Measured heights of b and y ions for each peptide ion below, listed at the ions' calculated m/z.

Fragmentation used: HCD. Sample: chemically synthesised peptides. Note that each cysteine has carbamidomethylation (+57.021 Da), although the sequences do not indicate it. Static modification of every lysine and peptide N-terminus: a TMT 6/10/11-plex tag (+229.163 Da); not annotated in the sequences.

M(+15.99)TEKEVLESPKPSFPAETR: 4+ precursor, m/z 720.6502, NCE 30
1) 276.167   1.00 = y2
2) 868.811   0.84 = b17+++
3) 659.383   0.38 = b11+++
4) 904.452   0.27 = y8
5) 723.401   0.21 = y11++
6) 801.449   0.21 = y17+++
7) 679.885   0.20 = y10++
8) 769.767   0.18 = b14+++
9) 717.899   0.17 = b8++
10) 175.119   0.13 = y1
11) 802.118   0.13 = b15+++
12) 844.464   0.13 = y13++
13) 758.435   0.11 = y16+++
14) 835.132   0.11 = y18+++
15) 902.494   0.11 = b18+++
16) 547.302   0.10 = b5++
17) 653.378   0.10 = b7++
18) 761.415   0.10 = b9++
19) 596.836   0.09 = b6++
20) 893.999   0.09 = y14++
21) 573.299   0.08 = y5
22) 787.922   0.08 = y12++
23) 825.797   0.07 = b16+++
24) 377.206   0.03 = b1
25) 607.296   0.03 = b3
26) 958.520   0.03 = y15++
27) 482.781   0.02 = b4++
28) 807.400   0.02 = y7
29) 988.571   0.02 = b11++
30) 1192.665   0.02 = b6
31) 452.730   0.01 = y8++
32) 596.335   0.01 = y14+++

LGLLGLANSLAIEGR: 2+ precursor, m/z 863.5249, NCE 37
1) 513.360   1.00 = b3
2) 1100.606   0.87 = y11
3) 232.140   0.82 = y2
4) 1383.795   0.77 = y14
5) 400.276   0.69 = b2
6) 343.254   0.66 = b1
7) 626.444   0.59 = b4
8) 1213.690   0.57 = y12
9) 683.465   0.51 = b5
10) 796.549   0.41 = b6
11) 930.500   0.37 = y9
12) 867.586   0.29 = b7
13) 175.119   0.28 = y1
14) 1252.783   0.26 = b11
15) 1068.661   0.25 = b9
16) 859.463   0.20 = y8
17) 1043.584   0.18 = y10
18) 981.629   0.17 = b8
19) 361.183   0.15 = y3
20) 545.304   0.15 = y5
21) 1181.745   0.15 = b10
22) 1326.774   0.15 = y13
23) 745.420   0.14 = y7
24) 658.388   0.10 = y6
25) 1551.931   0.10 = b14
26) 474.267   0.09 = y4
27) 1365.867   0.09 = b12
28) 1494.909   0.09 = b13

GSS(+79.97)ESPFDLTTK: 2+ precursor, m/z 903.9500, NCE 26
1) 691.455   1.00 = y4
2) 1050.603   0.64 = y7
3) 376.276   0.61 = y1
4) 578.371   0.34 = y3
5) 477.323   0.33 = y2
6) 1137.635   0.29 = y8
7) 1116.445   0.21 = b8
8) 1266.678   0.20 = y9
9) 757.297   0.18 = b5
10) 806.482   0.17 = y5
11) 287.192   0.16 = b1
12) 374.224   0.14 = b2
13) 670.265   0.08 = b4
14) 953.551   0.08 = y6
15) 541.222   0.07 = b3

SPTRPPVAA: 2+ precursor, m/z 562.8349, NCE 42
1) 454.266   1.00 = y5
2) 317.202   0.74 = b1
3) 808.468   0.43 = y8
4) 515.303   0.21 = b3
5) 357.213   0.18 = y4
6) 336.206   0.15 = b4++
7) 161.092   0.12 = y2
8) 610.367   0.11 = y6
9) 482.793   0.09 = b7++
10) 518.311   0.08 = b8++
11) 671.404   0.05 = b4
12) 356.211   0.03 = y7++
13) 384.732   0.03 = b5++
14) 433.258   0.03 = b6++
15) 711.415   0.03 = y7
16) 414.255   0.02 = b2
17) 865.509   0.02 = b6

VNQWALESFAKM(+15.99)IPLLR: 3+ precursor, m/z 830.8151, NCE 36
1) 175.119   1.00 = y1
2) 498.340   0.64 = y4
3) 828.457   0.64 = b5
4) 1070.583   0.64 = b7
5) 329.239   0.55 = b1
6) 571.340   0.45 = b3
7) 757.419   0.45 = b4
8) 867.513   0.45 = y13++
9) 866.993   0.36 = b11++
10) 941.541   0.36 = b6
11) 443.282   0.27 = b2
12) 940.511   0.27 = b12++
13) 1158.663   0.27 = b16++
14) 611.424   0.18 = y5
15) 710.931   0.18 = y10++
16) 997.053   0.18 = b13++
17) 1081.603   0.18 = y16++
18) 288.203   0.09 = y2
19) 960.553   0.09 = y14++
20) 1375.721   0.09 = b10

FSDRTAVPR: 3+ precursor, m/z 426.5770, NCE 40
1) 175.119   1.00 = y1
2) 272.172   0.80 = y2
3) 579.298   0.63 = b3
4) 442.277   0.58 = y4
5) 543.325   0.47 = y5
6) 350.217   0.33 = y6++
7) 377.239   0.32 = b1
8) 454.245   0.28 = b6++
9) 371.240   0.26 = y3
10) 464.271   0.26 = b2
11) 368.203   0.21 = b4++
12) 418.727   0.19 = b5++
13) 451.246   0.11 = y8++
14) 503.780   0.06 = b7++
15) 907.484   0.05 = b6
16) 407.730   0.03 = y7++
17) 136.589   0.02 = y2++
18) 836.446   0.01 = b5

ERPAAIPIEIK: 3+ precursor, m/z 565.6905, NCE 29
1) 414.773   1.00 = y5++
2) 434.266   0.98 = b6++
3) 618.402   0.86 = y3
4) 603.856   0.84 = b9++
5) 828.539   0.65 = y5
6) 867.525   0.61 = b6
7) 482.793   0.57 = b7++
8) 489.360   0.54 = y2
9) 539.335   0.54 = b8++
10) 376.276   0.40 = y1
11) 377.724   0.26 = b5++
12) 731.486   0.25 = y4
13) 660.398   0.20 = b10++
14) 754.441   0.09 = b5
15) 258.161   0.06 = b2++
16) 515.314   0.04 = b2
17) 1206.704   0.04 = b9
18) 471.315   0.03 = y6++
19) 668.929   0.03 = y10++
20) 941.623   0.03 = y6
21) 1180.750   0.02 = y9
22) 342.206   0.01 = b4++
23) 359.213   0.01 = b1
24) 590.879   0.01 = y9++
25) 1077.662   0.01 = b8

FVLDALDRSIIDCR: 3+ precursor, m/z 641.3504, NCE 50
1) 335.150   1.00 = y2
2) 704.418   0.45 = b4
3) 377.239   0.38 = b1
4) 476.307   0.30 = b2
5) 175.119   0.28 = y1
6) 775.455   0.11 = b5
7) 589.391   0.10 = b3
8) 763.377   0.06 = y6
9) 563.261   0.05 = y4
10) 450.177   0.04 = y3
11) 580.337   0.03 = b8++
12) 676.345   0.03 = y5
13) 1003.566   0.03 = b7
14) 888.539   0.02 = b6
15) 460.243   0.01 = y7++
16) 623.853   0.01 = b9++

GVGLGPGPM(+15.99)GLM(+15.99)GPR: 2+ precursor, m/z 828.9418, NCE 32
1) 556.366   1.00 = b4
2) 613.387   0.98 = b5
3) 443.282   0.68 = b3
4) 386.260   0.67 = b2
5) 287.192   0.46 = b1
6) 767.461   0.34 = b7
7) 329.193   0.21 = y3
8) 1101.518   0.14 = y11
9) 1044.496   0.10 = y10
10) 175.119   0.09 = y1
11) 272.172   0.09 = y2
12) 646.334   0.08 = y6
13) 1181.655   0.08 = b11
14) 1271.624   0.07 = y13
15) 1068.571   0.06 = b10
16) 522.752   0.05 = y10++
17) 1011.549   0.05 = b9
18) 476.229   0.04 = y4
19) 551.263   0.04 = y11++
20) 710.440   0.04 = b6
21) 890.422   0.04 = y8
22) 1328.690   0.03 = b12
23) 445.715   0.02 = y8++
24) 589.313   0.02 = y5
25) 1214.602   0.02 = y12
26) 864.514   0.01 = b8
27) 1385.712   0.01 = b13

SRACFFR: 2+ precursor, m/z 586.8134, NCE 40
1) 175.119   1.00 = y1
2) 700.324   0.21 = y5
3) 499.758   0.11 = b6++
4) 322.187   0.09 = y2
5) 352.689   0.09 = b4++
6) 473.303   0.09 = b2
7) 851.440   0.09 = b5
8) 317.202   0.08 = b1
9) 544.340   0.08 = b3
10) 469.256   0.07 = y3
11) 629.286   0.05 = y4
12) 704.371   0.04 = b4
13) 428.716   0.03 = y6++

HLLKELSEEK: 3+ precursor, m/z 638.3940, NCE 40
1) 376.276   1.00 = y1
2) 367.229   0.94 = b1
3) 480.313   0.58 = b2
4) 721.393   0.54 = y4
5) 540.352   0.48 = b5++
6) 773.976   0.46 = y9++
7) 834.477   0.43 = y5
8) 505.318   0.35 = y2
9) 717.434   0.35 = y8++
10) 963.520   0.35 = y6
11) 593.397   0.33 = b3
12) 634.361   0.22 = y3
13) 660.892   0.20 = y7++
14) 475.831   0.19 = b4++
15) 596.895   0.17 = b6++
16) 769.453   0.11 = b9++
17) 640.411   0.08 = b7++
18) 704.932   0.07 = b8++
19) 1320.777   0.07 = y7